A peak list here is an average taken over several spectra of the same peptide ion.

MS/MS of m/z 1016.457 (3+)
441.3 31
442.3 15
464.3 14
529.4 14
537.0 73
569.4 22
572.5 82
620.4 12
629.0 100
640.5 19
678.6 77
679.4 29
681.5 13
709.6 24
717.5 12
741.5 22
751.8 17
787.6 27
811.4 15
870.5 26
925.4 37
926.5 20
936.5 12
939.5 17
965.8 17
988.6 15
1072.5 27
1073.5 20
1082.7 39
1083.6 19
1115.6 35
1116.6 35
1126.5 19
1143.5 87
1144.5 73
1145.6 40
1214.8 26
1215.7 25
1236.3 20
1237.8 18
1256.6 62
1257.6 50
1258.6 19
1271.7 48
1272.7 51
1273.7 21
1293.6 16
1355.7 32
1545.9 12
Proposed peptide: HAEGGEDDNFAIVFAAMGVN[Deamidated]METAQFFK
Probability: 0.95
Modifications: deamidation on N20
Monoisotopic mass: 3046.3477 Da
Matched intensity: 69%
Bond coverage: 15 of 27
Labelled peaks:
441.3 31 y_3
442.3 15 ?
464.3 14 ?
529.4 14 ?
537.0 73 b_10^2
569.4 22 y_4
572.5 82 b_11^2
620.4 12 ?
629.0 100 b_12^2
640.5 19 y_5
678.6 77 b_13^2
679.4 29 ?
681.5 13 ?
709.6 24 ?
717.5 12 ?
741.5 22 y_6
751.8 17 b_14^2
787.6 27 b_15^2
811.4 15 b_8
870.5 26 y_7
925.4 37 b_9
926.5 20 b_9 isotope
936.5 12 ?
939.5 17 ?
965.8 17 ?
988.6 15 y_18^2
1072.5 27 b_10
1073.5 20 b_10 isotope
1082.7 39 ?
1083.6 19 ?
1115.6 35 ?
1116.6 35 y_9
1126.5 19 b_11-NH3
1143.5 87 b_11
1144.5 73 b_11 isotope
1145.6 40 ?
1214.8 26 ?
1215.7 25 ?
1236.3 20 ?
1237.8 18 ?
1256.6 62 b_12
1257.6 50 b_12 isotope
1258.6 19 ?
1271.7 48 ?
1272.7 51 y_11
1273.7 21 y_11 isotope
1293.6 16 ?
1355.7 32 b_13 or y_25^2
1545.9 12 y_14

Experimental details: Source organism: Zea mays. The technique used to fragment the peptides was HCD. Fragment tolerance: 0.5 m/z.